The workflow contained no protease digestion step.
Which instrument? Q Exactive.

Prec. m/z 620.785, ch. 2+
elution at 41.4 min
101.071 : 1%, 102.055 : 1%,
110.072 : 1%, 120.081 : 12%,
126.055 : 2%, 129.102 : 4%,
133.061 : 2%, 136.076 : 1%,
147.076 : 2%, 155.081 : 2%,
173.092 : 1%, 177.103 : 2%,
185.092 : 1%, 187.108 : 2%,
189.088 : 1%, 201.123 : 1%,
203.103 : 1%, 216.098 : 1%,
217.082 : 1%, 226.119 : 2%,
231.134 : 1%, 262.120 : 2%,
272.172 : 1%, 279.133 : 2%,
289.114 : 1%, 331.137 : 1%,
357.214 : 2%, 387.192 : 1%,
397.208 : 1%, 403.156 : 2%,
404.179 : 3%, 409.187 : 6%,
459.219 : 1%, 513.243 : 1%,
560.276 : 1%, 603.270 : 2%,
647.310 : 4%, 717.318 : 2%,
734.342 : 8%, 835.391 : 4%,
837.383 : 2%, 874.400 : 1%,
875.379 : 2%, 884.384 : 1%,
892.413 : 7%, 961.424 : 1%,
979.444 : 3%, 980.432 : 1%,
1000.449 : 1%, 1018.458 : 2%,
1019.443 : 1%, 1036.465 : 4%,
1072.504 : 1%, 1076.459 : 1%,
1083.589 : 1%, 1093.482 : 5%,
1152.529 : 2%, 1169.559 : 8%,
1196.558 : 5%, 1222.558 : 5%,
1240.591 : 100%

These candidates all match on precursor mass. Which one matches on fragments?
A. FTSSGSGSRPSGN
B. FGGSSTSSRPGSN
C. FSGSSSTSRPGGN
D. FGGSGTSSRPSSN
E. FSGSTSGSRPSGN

Option D. Matching b and y ions: 2 for A, 6 for B, 2 for C, 12 for D and 2 for E.

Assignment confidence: 0.90
Fragment annotation:
133.061 y1
404.179 y4
560.276 y5
647.310 y6
734.342 y7
835.391 y8
892.413 y9
979.444 y10
1036.465 y11
1093.482 y12
262.120 b3
837.383 b9
289.114 y3-H2O
717.318 y7-NH3
874.400 y9-H2O
875.379 y9-NH3
961.424 y10-H2O
1018.458 y11-H2O
1019.443 y11-NH3
1076.459 y12-NH3
331.137 b4-H2O
177.103 a2
120.081 F immonium